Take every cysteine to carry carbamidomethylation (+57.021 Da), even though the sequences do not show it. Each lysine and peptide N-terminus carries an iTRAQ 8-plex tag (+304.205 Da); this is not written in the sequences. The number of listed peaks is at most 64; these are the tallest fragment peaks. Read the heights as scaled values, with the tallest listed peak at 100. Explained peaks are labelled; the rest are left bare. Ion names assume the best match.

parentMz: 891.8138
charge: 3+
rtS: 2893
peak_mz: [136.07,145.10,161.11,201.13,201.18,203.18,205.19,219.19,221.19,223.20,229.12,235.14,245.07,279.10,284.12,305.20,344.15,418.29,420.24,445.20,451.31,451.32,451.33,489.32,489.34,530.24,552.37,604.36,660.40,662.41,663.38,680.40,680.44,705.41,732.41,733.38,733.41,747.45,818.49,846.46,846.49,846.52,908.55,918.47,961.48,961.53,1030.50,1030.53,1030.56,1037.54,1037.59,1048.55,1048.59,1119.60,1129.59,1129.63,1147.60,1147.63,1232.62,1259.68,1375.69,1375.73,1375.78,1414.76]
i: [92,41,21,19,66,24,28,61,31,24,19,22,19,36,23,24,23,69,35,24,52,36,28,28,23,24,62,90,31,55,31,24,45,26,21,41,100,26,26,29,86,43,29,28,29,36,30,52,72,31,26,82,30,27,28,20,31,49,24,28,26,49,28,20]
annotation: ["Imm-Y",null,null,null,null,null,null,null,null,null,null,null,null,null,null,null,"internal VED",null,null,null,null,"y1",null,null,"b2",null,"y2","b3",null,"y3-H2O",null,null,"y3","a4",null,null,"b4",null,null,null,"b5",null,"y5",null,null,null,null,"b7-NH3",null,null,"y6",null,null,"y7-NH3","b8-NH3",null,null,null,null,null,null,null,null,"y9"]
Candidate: LADEINSVIDYVEDIQTK (firm)
Mods: only the fixed ones; Molecular formula: C104[13C]14H193N27[15N]2O40; Precursor error: -6.5 ppm; Share of listed intensity explained: 34%; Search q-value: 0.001; Order not shown by the fragments: L1-A2, N6-I9, D10-V12, D14-I15

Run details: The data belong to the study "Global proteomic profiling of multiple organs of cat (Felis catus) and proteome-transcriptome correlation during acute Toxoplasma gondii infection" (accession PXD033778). The sample derives from Felis catus. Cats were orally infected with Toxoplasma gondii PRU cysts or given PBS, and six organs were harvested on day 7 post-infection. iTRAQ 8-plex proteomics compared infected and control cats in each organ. Recorded for this sample: time: 7 days post-infection. Peptides were generated by digestion with trypsin. Which instrument? TripleTOF 5600.